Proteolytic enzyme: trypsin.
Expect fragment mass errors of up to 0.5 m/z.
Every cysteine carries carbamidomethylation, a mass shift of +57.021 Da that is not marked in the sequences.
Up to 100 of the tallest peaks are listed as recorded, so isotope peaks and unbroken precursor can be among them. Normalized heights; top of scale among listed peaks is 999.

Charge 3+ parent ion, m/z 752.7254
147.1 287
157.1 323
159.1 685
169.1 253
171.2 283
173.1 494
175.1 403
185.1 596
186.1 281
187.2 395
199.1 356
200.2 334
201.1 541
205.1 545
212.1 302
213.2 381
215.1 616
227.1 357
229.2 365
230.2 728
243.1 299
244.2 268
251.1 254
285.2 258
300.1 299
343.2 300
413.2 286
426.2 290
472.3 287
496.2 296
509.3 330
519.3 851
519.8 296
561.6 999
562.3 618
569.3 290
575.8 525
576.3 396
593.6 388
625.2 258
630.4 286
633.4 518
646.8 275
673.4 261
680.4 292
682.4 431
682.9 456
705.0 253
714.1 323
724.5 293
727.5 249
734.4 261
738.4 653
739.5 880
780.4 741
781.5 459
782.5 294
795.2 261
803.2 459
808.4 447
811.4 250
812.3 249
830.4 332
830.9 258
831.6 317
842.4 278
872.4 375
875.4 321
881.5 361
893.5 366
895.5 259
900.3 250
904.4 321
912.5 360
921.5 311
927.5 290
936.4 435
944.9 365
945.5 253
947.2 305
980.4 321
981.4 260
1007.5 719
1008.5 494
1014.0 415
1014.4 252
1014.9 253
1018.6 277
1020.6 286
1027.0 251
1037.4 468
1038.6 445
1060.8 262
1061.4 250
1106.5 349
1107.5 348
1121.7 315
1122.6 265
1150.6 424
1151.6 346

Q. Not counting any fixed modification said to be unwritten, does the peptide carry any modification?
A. No.

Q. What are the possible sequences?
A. TKLEEHLEGIVNIFHQYSV (99%)

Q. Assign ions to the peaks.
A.
y2 205.1
b2 230.2
b3 343.2
b7++ 426.2
b4 472.3
y4 496.2
b9++ 519.3
b10++ 575.8
y5 633.4
b12-H2O++ 673.4
b12++ 682.4
b6 738.4
y6 780.4
y6 isotope 781.5
y7 893.5
b16++ 944.9
y8 1007.5
y8 isotope 1008.5
y17++ 1014.0
b9-NH3 1020.6
y9 1106.5
b10 1150.6
b10 isotope 1151.6

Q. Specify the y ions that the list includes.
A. y2, y4, y5, y6, y7, y8, y9 and y17.

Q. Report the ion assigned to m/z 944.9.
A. The signal at m/z 944.9 is annotated b16++: the first 16 residues (TKLEEHLEGIVNIFHQ), charge 2+.